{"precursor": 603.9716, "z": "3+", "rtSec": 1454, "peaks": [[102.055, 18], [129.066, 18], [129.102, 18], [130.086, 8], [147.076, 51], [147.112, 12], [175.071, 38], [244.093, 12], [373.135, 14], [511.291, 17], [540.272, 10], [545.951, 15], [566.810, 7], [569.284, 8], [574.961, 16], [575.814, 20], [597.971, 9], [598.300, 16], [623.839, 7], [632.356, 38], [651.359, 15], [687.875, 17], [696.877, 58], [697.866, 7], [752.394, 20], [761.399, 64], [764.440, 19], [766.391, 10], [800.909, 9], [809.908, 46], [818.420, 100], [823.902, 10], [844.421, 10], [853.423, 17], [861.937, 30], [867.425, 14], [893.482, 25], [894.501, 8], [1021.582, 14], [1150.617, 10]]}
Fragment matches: 147.112 = y1, 651.359 = y5, 764.440 = y6, 893.482 = y7, 1021.582 = y8, 511.291 = y8 2+, 1150.617 = y9, 575.814 = y9 2+, 632.356 = y10 2+, 696.877 = y11 2+, 761.399 = y12 2+, 818.420 = y13 2+, 545.951 = y13 3+, 861.937 = y14 2+, 574.961 = y14 3+, 175.071 = b2, 129.102 = y1-H2O, 130.086 = y1-NH3, 566.810 = y9-H2O 2+, 623.839 = y10-NH3 2+, 687.875 = y11-H2O 2+, 752.394 = y12-H2O 2+, 809.908 = y13-NH3 2+, 853.423 = y14-NH3 2+, 147.076 = a2, 597.971 = parent-H2O 3+, 598.300 = parent-NH3 3+, 244.093 = int. NE, 373.135 = int. NEE, 102.055 = imm. E
Interpretation: SSNEELEKELNRYAK [0.99]
Formula: C76H124N22O29
Monoisotopic mass: 1808.8905 Da
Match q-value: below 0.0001
Neutral mass: 1808.893 Da
Residues whose order the peaks leave open: N11-A14

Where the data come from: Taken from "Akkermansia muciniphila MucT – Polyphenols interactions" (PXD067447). Sample: Akkermansia muciniphila ATCC BAA-835. Sample conditions: strain: MucT (ATCC BAA-835); material: cells; medium: basal medium; treatment: vehicle control; time: 12 h. Enzymatic digestion was performed using trypsin. How were the spectra acquired? On Orbitrap Exploris 480, using HCD.